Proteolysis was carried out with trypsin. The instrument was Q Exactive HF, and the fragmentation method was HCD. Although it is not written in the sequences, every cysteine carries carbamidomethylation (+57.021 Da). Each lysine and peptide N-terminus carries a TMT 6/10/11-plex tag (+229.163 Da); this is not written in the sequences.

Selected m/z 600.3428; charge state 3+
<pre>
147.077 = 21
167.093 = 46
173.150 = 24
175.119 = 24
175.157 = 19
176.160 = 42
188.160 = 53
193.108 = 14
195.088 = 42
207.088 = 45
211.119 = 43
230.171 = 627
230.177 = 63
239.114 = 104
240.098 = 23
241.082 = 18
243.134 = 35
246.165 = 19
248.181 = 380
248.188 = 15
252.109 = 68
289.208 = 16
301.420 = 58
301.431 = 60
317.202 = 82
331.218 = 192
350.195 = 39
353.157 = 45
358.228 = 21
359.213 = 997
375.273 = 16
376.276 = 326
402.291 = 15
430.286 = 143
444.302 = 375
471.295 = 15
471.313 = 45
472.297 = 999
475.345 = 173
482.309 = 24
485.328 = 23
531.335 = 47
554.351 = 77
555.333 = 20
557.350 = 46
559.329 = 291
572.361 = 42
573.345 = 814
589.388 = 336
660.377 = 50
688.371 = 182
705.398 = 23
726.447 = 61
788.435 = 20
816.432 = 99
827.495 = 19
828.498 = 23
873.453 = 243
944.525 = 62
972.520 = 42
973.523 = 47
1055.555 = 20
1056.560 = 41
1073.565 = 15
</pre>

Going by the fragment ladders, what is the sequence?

From precursor m/z 600.3428 and charge 3+, the neutral mass comes to 1798.007 Da.

y ions read from the C-terminal end; the starting point is water plus a proton (19.018):
y1 376.276: +357.258 = K(+229.16)
y2 475.345: +99.069 = V
y3 589.388: +114.043 = N
y4 726.447: +137.059 = H
y5 827.495: +101.048 = T
From the last y ion up to MH+: 971.52 = a gap of unknown composition

In the b series, reading runs from the N-terminus and begins at a proton (1.007):
b1 317.202: +316.195 = S with the terminal +229.16
b2 430.286: +113.084 = L/I
b3 559.329: +129.043 = E
b4 688.371: +129.042 = E
b5 816.432: +128.061 = Q
b6 873.453: +57.021 = G
b7 972.520: +99.067 = V
b8 1073.565: +101.045 = T

We match the spectrum to SLEEQGVTHNVK, calculated mass 1797.999 Da. The ladders do not distinguish L from I.

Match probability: 99%
Marked peaks:
376.276 → y1
475.345 → y2
589.388 → y3
726.447 → y4
827.495 → y5
317.202 → b1
430.286 → b2
559.329 → b3
688.371 → b4
816.432 → b5
873.453 → b6
972.520 → b7
1073.565 → b8
572.361 → y3-NH3
1055.555 → b8-H2O
289.208 → a1
402.291 → a2
531.335 → a3
660.377 → a4
788.435 → a5
944.525 → a7
353.157 → int THN
230.171 → tag ion
973.523 → b7 isotope